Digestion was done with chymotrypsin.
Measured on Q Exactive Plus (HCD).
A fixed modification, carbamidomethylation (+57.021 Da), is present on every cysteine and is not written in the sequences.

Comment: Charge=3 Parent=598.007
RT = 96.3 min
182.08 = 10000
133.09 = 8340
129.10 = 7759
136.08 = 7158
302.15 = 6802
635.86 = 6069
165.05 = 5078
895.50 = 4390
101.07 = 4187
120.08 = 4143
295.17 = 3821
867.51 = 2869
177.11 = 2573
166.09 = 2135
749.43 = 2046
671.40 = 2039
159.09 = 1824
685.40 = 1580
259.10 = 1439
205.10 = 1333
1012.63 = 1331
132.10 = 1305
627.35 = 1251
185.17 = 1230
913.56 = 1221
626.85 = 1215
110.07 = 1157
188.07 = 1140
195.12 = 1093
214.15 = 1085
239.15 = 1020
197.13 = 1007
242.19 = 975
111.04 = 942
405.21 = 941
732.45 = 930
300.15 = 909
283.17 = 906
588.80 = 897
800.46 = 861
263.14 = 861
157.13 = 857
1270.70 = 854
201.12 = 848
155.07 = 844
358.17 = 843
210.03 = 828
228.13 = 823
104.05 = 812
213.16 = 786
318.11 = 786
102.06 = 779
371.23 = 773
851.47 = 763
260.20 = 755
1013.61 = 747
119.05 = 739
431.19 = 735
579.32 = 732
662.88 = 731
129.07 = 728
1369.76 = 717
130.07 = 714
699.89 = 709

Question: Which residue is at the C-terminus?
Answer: Tyrosine [Y].

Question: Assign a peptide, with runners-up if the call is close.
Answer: KIKIMGELVSNGVQIY, probability 0.99

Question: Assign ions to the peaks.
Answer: 101.07 [Q immonium], 102.06 [E immonium], 104.05 [M immonium], 136.08 [Y immonium], 182.08 [y1+], 242.19 [b2+], 259.10 [int. SNG], 295.17 [y2+], 300.15 [int. GEL], 318.11 [int. MGE], 358.17 [int. VSNG], 405.21 [y3-H2O+], 431.19 [int. IMGE], 579.32 [y5+], 626.85 [b12-H2O++], 627.35 [b12-NH3++], 635.86 [b12++], 685.40 [b13++], 749.43 [b14++], 800.46 [b7+], 913.56 [b8+], 1012.63 [b9+], 1270.70 [b12+], 1369.76 [b13+]

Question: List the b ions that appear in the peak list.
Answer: b2, b7, b8, b9, b12, b13 and b14.

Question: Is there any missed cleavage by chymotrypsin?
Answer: 1 skipped, after L8.

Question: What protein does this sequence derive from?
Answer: Septin-8 (SEPTIN8, Q92599), residues 200 to 215.

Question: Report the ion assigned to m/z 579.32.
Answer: It is y5+ at m/z 579.32: the last 5 residues (GVQIY), charge 1+.